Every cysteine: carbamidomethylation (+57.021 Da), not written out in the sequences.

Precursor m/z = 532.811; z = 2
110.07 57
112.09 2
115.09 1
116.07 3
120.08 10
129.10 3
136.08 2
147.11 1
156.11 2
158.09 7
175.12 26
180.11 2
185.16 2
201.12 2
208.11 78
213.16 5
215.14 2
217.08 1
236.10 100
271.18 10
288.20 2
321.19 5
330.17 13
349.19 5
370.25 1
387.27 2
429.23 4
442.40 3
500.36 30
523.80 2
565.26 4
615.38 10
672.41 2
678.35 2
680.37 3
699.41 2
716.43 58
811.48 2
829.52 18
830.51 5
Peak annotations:
  112.09 R-NH3 immonium
  120.08 F immonium
  158.09 y1-NH3
  175.12 y1
  370.25 y3-NH3
  387.27 y3
  500.36 y4
  523.80 prec-H2O^2
  565.26 b5
  615.38 y5
  678.35 b6
Best candidate: SSKFDLIVR
ID confidence: 95%
Chemical formula: C48H81N13O14
Explained intensity: 20%
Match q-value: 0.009
Neutral mass: 1063.607 Da

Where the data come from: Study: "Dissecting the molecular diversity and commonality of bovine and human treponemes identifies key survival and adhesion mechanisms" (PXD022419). The sample: material: cell pellet. For digestion, trypsin was used. The mass spectrometer was Q Exactive.